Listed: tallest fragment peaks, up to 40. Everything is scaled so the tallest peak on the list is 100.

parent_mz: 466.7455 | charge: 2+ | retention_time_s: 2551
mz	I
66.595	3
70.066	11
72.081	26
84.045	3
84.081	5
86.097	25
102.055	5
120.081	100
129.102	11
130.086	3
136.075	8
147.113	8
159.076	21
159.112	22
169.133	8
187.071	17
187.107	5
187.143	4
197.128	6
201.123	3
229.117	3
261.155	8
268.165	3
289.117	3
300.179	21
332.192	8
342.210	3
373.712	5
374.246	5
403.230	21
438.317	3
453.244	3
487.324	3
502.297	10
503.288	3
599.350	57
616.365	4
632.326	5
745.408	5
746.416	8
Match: DAFPVAGQK (confidence 0.99)
Modified residues: none; Intensity explained: 75%; Residues whose order the peaks leave open: D1-A2, G7-Q8
Ions assigned: {"147.113": "y1", "332.192": "y3", "403.230": "y4", "502.297": "y5", "599.350": "y6", "300.179": "y6^2", "746.416": "y7", "373.712": "y7^2", "187.071": "b2", "129.102": "y1-H2O", "130.086": "y1-NH3", "159.076": "a2", "169.133": "int(PV-CO)", "197.128": "int(PV)", "268.165": "int(PVA)", "453.244": "int(PVAGQ)", "70.066": "immonium P", "72.081": "immonium V", "84.045": "immonium Q-NH3", "84.081": "immonium K-NH3", "120.081": "immonium F"}

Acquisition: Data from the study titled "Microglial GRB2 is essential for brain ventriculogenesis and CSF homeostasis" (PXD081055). The sample is from Mus musculus. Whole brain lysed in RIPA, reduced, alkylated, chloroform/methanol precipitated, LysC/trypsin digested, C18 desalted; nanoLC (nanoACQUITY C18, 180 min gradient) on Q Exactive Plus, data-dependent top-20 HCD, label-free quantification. Conditions of this sample: material: whole brain; genotype: wild type (Grb2 fl/fl control). enzyme=trypsin. The instrument in this experiment was Q Exactive Plus; ions were fragmented by HCD.